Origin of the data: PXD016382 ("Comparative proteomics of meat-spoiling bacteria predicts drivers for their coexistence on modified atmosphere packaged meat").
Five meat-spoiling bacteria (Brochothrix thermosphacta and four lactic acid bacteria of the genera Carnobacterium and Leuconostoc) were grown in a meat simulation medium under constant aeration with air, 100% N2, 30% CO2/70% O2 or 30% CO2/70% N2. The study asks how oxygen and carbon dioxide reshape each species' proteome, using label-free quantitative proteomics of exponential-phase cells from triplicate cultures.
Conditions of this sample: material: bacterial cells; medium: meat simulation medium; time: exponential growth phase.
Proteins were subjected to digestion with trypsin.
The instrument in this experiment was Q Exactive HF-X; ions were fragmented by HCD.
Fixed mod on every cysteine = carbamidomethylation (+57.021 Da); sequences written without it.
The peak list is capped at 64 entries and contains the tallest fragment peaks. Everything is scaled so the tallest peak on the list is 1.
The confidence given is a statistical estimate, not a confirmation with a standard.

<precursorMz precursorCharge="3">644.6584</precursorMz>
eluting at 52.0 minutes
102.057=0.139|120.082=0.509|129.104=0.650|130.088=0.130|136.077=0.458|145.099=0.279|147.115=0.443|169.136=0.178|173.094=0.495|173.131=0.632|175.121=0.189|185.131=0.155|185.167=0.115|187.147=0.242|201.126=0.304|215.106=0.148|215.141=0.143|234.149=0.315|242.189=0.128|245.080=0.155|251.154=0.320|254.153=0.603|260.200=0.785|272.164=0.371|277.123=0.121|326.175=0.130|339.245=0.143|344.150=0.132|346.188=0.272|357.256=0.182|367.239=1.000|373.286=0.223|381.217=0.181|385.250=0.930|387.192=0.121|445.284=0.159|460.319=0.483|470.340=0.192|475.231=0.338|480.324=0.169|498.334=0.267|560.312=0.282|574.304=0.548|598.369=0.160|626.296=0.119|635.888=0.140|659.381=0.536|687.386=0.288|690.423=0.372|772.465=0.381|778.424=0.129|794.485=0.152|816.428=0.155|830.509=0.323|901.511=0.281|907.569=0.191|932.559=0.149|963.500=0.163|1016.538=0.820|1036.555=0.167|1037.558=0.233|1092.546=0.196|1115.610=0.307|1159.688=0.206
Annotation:
175.121	y1
346.188	y3
475.231	y4
574.304	y5
687.386	y6
816.428	y7
963.500	y8
1092.546	y9
215.141	b2
187.147	a2
102.057	imm. E
120.082	imm. F
Peptide call: TLDEGQPVEFEIVEGNR, probability 99%
PTMs: none
Chemical formula: C83H130N22O31
Mass error: +13.5 ppm
Matched intensity: 17%
Bond coverage: 9 of 16
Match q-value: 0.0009
Source protein: Cold-shock protein (RAK27_15985, A0AAW9K8N3)
Residues: 40-56
Taxon: Carnobacterium maltaromaticum
Measured neutral mass: 1930.953 Da
Apparently also in the isolation window: ATVDELVDNAIK/2 at m/z 644.35, with y1 147.115, b2 173.094, y2 260.200, b3 272.164, b4 387.192, y4 445.284, y5 560.312, y6 659.381, y7 772.465, y8 901.511, y9 1016.538, y10 1115.610